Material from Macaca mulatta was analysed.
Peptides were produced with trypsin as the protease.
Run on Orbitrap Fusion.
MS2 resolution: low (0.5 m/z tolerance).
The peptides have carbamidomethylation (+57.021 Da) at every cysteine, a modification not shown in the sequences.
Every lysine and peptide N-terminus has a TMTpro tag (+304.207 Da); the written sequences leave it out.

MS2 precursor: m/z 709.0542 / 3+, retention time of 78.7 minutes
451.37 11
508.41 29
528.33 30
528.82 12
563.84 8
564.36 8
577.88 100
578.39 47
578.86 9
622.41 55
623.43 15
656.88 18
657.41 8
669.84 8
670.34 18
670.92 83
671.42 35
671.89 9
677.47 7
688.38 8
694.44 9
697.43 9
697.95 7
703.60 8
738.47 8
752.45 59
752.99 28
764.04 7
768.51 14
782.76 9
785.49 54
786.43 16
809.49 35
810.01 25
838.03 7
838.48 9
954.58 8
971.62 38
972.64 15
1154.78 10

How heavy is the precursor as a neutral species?
Take the m/z, subtract 1.00728, multiply what remains by 3, and you get 2124.141 Da.

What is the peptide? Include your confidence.
HWAVEQVWYNGK
How sure: 99%
Not ruled out: none close

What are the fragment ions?
b7²⁺ (577.88); b8²⁺ (670.92); b9²⁺ (752.45); y3 (622.41); y4 (785.49); y5 (971.62); b10²⁺ (809.49); b6²⁺ (528.33); y2 (508.41); y4+i (786.43); y3+i (623.43); y5+i (972.64); y4-NH3 (768.51); y1 (451.37); b7 (1154.78); y5-NH3 (954.58); b11²⁺ (838.03)